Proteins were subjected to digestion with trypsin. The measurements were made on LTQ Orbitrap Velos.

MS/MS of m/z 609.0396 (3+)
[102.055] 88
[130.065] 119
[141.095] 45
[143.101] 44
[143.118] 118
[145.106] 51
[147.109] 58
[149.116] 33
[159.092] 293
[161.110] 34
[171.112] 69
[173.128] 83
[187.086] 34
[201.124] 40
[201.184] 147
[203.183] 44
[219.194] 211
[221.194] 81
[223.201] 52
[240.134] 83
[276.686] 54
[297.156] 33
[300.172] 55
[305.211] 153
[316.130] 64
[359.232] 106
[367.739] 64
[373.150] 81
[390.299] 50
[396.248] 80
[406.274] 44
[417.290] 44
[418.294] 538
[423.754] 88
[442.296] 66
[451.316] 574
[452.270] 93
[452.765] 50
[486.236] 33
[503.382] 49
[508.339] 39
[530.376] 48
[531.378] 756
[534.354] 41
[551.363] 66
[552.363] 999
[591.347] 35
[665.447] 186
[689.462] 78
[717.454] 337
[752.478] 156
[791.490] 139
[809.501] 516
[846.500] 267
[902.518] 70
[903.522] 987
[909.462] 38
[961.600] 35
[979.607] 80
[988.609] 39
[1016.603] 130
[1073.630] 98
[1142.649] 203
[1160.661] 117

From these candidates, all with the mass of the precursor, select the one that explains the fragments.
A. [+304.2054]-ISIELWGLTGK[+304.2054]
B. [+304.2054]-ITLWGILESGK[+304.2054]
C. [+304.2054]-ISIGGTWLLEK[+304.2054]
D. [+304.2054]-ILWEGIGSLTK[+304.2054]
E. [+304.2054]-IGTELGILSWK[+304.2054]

D; [+304.2054]-ILWEGIGSLTK[+304.2054]. Ion matches (b and y): 3 for A, 4 for B, 2 for C, 15 for D and 3 for E.

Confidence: very strong, 99%
Fragment ions: 552.363 [y2], 903.522 [b5], 531.378 [b2], 451.316 [y1], 418.294 [b1], 809.501 [y5], 717.454 [b3], 159.092 [W immonium], 846.500 [b4], 1142.649 [b8-H2O], 665.447 [y3], 752.478 [y4], 305.211 [tag ion], 791.490 [y5-H2O], 1016.603 [b6], 143.118 [int(GI-CO)], 1160.661 [b8], 1073.630 [b7], 102.055 [E immonium], 173.128 [int(SL-CO)], 373.150 [int(WEG)], 396.248 [y5-H2O²⁺], 979.607 [y7], 689.462 [a3], 171.112 [int(GI)], 367.739 [y4-H2O²⁺], 316.130 [int(WE)], 300.172 [int(LW)], 276.686 [y2²⁺], 390.299 [a1], 503.382 [a2], 534.354 [y2-H2O], 201.124 [int(SL)], 988.609 [a6], 961.600 [y7-H2O], 486.236 [int(LWEG)]